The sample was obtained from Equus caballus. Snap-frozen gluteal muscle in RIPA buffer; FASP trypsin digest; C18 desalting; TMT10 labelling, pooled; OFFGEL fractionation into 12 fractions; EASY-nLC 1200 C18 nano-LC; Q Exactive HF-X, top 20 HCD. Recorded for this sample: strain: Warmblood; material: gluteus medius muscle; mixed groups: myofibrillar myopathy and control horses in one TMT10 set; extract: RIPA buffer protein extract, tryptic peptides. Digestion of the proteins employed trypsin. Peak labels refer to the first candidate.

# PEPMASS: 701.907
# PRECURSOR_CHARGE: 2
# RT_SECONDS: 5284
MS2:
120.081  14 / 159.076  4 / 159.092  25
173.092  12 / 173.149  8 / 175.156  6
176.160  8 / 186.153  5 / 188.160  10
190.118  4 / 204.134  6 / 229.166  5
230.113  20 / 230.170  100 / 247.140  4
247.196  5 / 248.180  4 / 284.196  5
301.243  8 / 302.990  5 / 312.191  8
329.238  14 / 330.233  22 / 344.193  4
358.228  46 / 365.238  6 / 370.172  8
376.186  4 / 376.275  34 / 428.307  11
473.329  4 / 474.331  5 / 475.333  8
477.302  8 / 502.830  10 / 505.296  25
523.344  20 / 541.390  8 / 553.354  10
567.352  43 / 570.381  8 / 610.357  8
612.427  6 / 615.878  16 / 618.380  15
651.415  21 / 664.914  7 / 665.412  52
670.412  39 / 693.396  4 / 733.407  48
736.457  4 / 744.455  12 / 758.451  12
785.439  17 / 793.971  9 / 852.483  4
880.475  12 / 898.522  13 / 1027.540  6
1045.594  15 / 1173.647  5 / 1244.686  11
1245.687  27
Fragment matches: 120.081 -> imm. F, 230.170 -> whole tag, 330.233 -> a1, 358.228 -> b1, 376.186 -> int. FLD, 376.275 -> y1, 477.302 -> a2, 505.296 -> b2, 523.344 -> y2, 618.380 -> b3, 670.412 -> y3, 693.396 -> p-17^2, 733.407 -> b4, 785.439 -> y4, 852.483 -> a5, 880.475 -> b5, 898.522 -> y5, 1027.540 -> b6, 1045.594 -> y6
Likeliest peptide: [TMT6plex]-QFLDFFK[TMT6plex], probability 99%
Explained intensity: 48%
Cleavages seen: 6 of 6
Protein's organism: Equus caballus
Observed mass: 1401.799 Da
Order not fixed by the main ion series: none